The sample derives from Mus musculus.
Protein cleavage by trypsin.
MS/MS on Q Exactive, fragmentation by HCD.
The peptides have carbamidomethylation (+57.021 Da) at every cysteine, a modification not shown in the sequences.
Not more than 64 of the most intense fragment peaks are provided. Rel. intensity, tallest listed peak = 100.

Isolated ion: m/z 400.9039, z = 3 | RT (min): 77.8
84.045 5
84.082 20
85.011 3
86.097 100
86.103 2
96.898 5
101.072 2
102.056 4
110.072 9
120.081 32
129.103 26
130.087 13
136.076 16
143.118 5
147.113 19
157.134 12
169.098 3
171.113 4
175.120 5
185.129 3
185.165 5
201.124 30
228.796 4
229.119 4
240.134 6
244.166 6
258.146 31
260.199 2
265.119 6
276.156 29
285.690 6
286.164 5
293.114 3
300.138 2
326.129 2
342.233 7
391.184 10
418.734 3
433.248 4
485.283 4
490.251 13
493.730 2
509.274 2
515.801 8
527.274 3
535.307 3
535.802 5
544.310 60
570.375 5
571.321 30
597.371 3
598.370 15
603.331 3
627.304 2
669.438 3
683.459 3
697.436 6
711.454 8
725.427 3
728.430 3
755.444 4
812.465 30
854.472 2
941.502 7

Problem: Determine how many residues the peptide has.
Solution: Its length is 11 residues.

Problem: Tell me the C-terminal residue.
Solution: Lysine, written K.

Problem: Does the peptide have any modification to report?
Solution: No, none to report.

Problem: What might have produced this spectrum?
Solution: {"LGIRSALVDEK": 0.99}

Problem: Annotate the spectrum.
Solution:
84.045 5 immonium E-18
84.082 20 immonium K-17
85.011 3 ?
86.097 100 immonium L/I
86.103 2 ?
96.898 5 ?
101.072 2 ?
102.056 4 immonium E
110.072 9 ?
120.081 32 ?
129.103 26 y1-18
130.087 13 y1-17
136.076 16 ?
143.118 5 a2
147.113 19 y1
157.134 12 int. AL-28
169.098 3 ?
171.113 4 b2
175.120 5 ?
185.129 3 int. AL
185.165 5 ?
201.124 30 ?
228.796 4 ?
229.119 4 ?
240.134 6 ?
244.166 6 ?
258.146 31 y2-18
260.199 2 ?
265.119 6 ?
276.156 29 y2
285.690 6 ?
286.164 5 ?
293.114 3 ?
300.138 2 ?
326.129 2 ?
342.233 7 ?
391.184 10 y3
418.734 3 ?
433.248 4 ?
485.283 4 ?
490.251 13 y4
493.730 2 ?
509.274 2 ?
515.801 8 y9^2
527.274 3 ?
535.307 3 y10-18^2
535.802 5 y10-17^2
544.310 60 y10^2
570.375 5 a6
571.321 30 ?
597.371 3 ?
598.370 15 b6
603.331 3 y5
627.304 2 ?
669.438 3 ?
683.459 3 a7
697.436 6 ?
711.454 8 b7
725.427 3 ?
728.430 3 ?
755.444 4 ?
812.465 30 ?
854.472 2 ?
941.502 7 ?

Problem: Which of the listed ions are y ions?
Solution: y1, y2, y3, y4, y5, y9 and y10.